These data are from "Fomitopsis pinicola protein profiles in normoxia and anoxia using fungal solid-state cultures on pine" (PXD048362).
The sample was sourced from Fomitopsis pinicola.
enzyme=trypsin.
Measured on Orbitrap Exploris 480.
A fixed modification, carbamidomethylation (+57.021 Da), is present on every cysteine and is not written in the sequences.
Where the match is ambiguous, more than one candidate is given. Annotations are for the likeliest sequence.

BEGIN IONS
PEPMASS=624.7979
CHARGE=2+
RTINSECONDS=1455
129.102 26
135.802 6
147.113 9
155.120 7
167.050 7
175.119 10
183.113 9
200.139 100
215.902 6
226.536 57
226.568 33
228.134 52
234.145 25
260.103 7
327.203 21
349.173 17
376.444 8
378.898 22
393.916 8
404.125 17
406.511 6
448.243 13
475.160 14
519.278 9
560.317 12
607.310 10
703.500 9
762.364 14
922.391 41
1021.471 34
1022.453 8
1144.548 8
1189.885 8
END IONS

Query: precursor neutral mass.
The value is 1247.581 Da, the product of (m/z − 1.00728) and 2.

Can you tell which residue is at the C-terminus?
Lysine, symbol K.

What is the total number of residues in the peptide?
Residue count: 11.

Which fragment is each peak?
| m/z | ion |
|---|---|
| 147.113 | y1+ |
| 234.145 | y2+ |
| 349.173 | y3+ |
| 448.243 | y4+ |
| 519.278 | y5+ |
| 762.364 | y7+ |
| 922.391 | y8+ |
| 1021.471 | y9+ |
| 228.134 | b2+ |
| 327.203 | b3+ |
| 129.102 | y1-H2O+ |
| 200.139 | a2+ |
| 404.125 | int. CDQ |
| 475.160 | int. CDQA |

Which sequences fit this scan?
NLVCDQAVDSK
Match confidence: 0.99

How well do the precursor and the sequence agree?
The calculated m/z equals 624.7981; accordingly, the error equals -0.3 ppm.